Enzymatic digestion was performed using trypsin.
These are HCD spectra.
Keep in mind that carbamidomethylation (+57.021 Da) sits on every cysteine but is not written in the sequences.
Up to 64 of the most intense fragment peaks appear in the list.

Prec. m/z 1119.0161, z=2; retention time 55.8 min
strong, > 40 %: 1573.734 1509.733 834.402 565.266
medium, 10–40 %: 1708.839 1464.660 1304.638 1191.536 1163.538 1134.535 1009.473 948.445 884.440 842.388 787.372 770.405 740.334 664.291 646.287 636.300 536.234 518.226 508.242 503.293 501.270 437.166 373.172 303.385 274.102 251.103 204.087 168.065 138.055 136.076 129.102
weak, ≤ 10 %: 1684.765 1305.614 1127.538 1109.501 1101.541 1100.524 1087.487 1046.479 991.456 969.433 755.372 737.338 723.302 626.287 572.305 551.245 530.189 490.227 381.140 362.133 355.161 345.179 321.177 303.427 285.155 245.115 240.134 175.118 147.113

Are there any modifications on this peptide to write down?
Yes, report oxidation on M18.

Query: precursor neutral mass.
Using (m/z − 1.00728) × 2, the mass is 2236.018 Da.

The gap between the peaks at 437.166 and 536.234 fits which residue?
The gap amounts to 99.068; the matching residue is valine (V) at residue mass 99.068.

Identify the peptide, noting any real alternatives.
1. YSEGVQPGDLGWNPTAPM(ox)SSK 0.99

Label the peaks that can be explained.
y1-18 (129.102); imm Y (136.076); y1 (147.113); b2 (251.103); int. SEG (274.102); int. GVQ (285.155); y3 (321.177); b3-18 (362.133); int. SEGV (373.172); b4 (437.166); y5-64 (501.270); a5 (508.242); b5-18 (518.226); b5 (536.234); y5 (565.266); y6-64 (572.305); y6 (636.300); b6-18 (646.287); b6 (664.291); y15-64(2+) (755.372); y8-64 (770.405); y15(2+) (787.372); y8 (834.402); y16-18(2+) (842.388); y9 (948.445); b10 (1046.479); y10 (1134.535); y11 (1191.536); y12 (1304.638); y15-64 (1509.733); y15 (1573.734); y16-17 (1684.765)

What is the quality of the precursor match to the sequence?
Error in ppm: +3.1 (calculated m/z 1119.0126).

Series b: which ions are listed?
b2, b4, b5, b6 and b10.